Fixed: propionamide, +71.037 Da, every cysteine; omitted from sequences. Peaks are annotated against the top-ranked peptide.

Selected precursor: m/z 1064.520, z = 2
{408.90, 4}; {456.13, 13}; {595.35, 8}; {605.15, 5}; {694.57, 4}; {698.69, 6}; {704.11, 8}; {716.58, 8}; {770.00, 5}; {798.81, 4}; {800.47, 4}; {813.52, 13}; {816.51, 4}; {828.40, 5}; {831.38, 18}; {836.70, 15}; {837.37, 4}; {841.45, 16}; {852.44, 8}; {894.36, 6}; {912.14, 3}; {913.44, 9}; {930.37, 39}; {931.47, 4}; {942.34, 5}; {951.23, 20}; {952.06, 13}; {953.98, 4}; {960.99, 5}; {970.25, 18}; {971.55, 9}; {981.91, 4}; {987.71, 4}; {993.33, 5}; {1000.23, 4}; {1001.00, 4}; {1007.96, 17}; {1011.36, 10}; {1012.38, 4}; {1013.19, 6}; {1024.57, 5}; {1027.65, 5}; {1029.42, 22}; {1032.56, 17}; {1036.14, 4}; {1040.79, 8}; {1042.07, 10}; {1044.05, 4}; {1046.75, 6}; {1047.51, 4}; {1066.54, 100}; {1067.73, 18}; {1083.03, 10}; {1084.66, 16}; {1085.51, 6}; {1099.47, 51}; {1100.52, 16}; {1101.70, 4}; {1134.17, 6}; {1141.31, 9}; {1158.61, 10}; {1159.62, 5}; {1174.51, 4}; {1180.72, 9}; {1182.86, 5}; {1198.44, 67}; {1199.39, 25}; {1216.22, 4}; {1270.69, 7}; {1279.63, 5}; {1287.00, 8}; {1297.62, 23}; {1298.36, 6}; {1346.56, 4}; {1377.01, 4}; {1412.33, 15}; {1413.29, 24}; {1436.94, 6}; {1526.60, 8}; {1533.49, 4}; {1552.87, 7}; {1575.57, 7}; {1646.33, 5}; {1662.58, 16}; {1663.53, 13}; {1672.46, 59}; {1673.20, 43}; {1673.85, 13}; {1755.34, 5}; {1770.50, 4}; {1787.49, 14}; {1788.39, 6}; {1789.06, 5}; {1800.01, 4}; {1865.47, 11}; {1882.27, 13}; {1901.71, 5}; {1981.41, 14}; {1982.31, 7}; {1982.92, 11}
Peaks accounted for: 595.35 -> y5 | 841.45 -> y7 | 970.25 -> y8 | 1099.47 -> y9 | 1198.44 -> y10 | 1297.62 -> y11 | 1412.33 -> y12 | 1575.57 -> y13 | 1672.46 -> y14 | 836.70 -> y14++ | 1787.49 -> y15 | 894.36 -> y15++ | 1901.71 -> y16 | 951.23 -> y16++ | 1007.96 -> y17++ | 456.13 -> b4 | 831.38 -> b7 | 930.37 -> b8 | 1029.42 -> b9 | 1158.61 -> b10 | 1533.49 -> b13 | 1662.58 -> b14 | 1279.63 -> y11-H2O | 913.44 -> b8-NH3 | 1011.36 -> b9-H2O | 1141.31 -> b10-NH3 | 931.47 -> b8 M+1 | 1100.52 -> y9 M+1 | 1159.62 -> b10 M+1 | 1199.39 -> y10 M+1 | 1663.53 -> b14 M+1 | 1788.39 -> y15 M+1
Proposed sequence: LINDPYDVVEEM[Oxidation]VEGYVK, 99%
Modifications: oxidation on M12
Chemical formula: C95H146N20O33S
Calculated monoisotopic mass: 2127.0082 Da
Share of listed intensity explained: 48%
Cleavages seen: 13 of 17
Protein: Dihydroxyacetone kinase subunit DhaK (CPZ25_014550, A0A4P9CD33)
Location: 4-21
Species: Eubacterium maltosivorans
Precursor neutral mass: 2127.025 Da

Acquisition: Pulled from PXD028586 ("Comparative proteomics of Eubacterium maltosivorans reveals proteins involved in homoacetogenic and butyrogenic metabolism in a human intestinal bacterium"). Biological source: Eubacterium maltosivorans. Experimental condition: material: cells; time: late exponential phase. The protease here was trypsin. Instrument: LTQ Orbitrap, CID. Fragment masses are of low resolution, good to about 0.5 m/z.